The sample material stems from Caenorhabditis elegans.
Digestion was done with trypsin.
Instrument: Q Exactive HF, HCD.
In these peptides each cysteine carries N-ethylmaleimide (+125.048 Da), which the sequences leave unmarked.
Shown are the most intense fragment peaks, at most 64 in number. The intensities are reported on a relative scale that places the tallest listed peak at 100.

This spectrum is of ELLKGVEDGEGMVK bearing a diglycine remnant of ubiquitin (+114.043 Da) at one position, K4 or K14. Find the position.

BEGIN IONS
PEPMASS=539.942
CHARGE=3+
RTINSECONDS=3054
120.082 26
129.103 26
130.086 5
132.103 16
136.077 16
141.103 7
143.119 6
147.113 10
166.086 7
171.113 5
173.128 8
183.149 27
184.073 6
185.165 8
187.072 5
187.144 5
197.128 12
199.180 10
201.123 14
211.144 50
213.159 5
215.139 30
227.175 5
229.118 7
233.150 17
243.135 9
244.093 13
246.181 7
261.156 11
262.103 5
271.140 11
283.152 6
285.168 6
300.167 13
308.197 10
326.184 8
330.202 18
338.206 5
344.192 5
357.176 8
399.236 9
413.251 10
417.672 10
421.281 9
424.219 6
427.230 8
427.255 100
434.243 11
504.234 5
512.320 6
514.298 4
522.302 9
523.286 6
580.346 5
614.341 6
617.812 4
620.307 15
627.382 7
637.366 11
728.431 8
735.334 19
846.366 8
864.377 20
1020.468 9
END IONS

So it is K4: ELLK[+114.0429]GVEDGEGMVK. Judged by y_6 at 620.307, y_7 at 735.334 and y_8 at 864.377, the fit is to K4 and not to K14.

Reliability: very strong, 99%
Explained peaks:
129.103 → y_1-H2O
130.086 → y_1-NH3
147.113 → y_1
215.139 → a_2
243.135 → b_2
244.093 → int. GEG
246.181 → y_2
338.206 → b_3-H2O
399.236 → int. K[+114.0429]GV
413.251 → int. LK[+114.0429]G
434.243 → y_4
512.320 → int. LK[+114.0429]GV
580.346 → b_4-H2O
620.307 → y_6
637.366 → b_5-H2O
735.334 → y_7
846.366 → y_8-H2O
864.377 → y_8
1020.468 → y_10